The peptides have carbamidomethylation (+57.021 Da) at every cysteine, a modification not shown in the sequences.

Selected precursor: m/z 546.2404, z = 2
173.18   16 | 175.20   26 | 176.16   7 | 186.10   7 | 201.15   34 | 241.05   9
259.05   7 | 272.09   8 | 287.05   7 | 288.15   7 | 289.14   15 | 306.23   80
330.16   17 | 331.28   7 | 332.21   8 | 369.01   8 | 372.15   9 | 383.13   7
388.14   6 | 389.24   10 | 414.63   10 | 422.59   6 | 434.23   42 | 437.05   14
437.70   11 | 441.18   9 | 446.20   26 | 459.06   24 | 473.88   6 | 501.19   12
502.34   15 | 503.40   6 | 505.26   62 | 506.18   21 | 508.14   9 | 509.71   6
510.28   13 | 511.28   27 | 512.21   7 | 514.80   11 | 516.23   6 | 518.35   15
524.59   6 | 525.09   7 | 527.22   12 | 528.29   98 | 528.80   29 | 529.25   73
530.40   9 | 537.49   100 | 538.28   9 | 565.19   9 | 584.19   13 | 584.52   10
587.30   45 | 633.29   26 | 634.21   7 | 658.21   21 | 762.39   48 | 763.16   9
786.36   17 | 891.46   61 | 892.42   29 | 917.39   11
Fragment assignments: y(1) +R = 175.20, y(2) +M = 306.23, y(3) +Q = 434.23, y(4) +A = 505.26, y(5) +Q = 633.29, y(6) +E = 762.39, y(7) +E = 891.46, y(7)++ = 446.20, b(2) +AE = 201.15, b(3) +E = 330.16, b(4) +E = 459.06, b(5) +Q = 587.30, b(6) +A = 658.21, b(7) +Q = 786.36, b(8) +M = 917.39, y(2)-NH3 = 289.14, b(4)-H2O = 441.18, a(2) = 173.18, precursor-H2O++ = 537.49, y(4) 13C = 506.18, y(5) 13C = 634.21, y(7) 13C = 892.42
Candidates:
#1 AEEEQAQMR, probability 0.99
PTMs: none
Matched intensity: 56%
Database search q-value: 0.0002
Protein: Eukaryotic translation initiation factor 3 subunit A (AB1Y20_015703, A0AB34JZA6)
Position in protein: 617-625
Organism: Prymnesium parvum
Measured neutral mass: 1090.466 Da
Order not shown by the fragments: A1-E2

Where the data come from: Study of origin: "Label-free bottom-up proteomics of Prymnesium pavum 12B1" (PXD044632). Sample origin: Prymnesium parvum. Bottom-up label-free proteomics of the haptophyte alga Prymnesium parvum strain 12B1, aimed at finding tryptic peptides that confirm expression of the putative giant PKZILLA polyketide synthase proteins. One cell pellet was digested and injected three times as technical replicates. Sample conditions: strain: 12B1; material: lyophilized cell pellet; extract: tryptic peptides (urea/SDS lysate). The protease used was trypsin. Acquisition: CID on Orbitrap Fusion. Expect fragment mass errors of up to 0.5 m/z.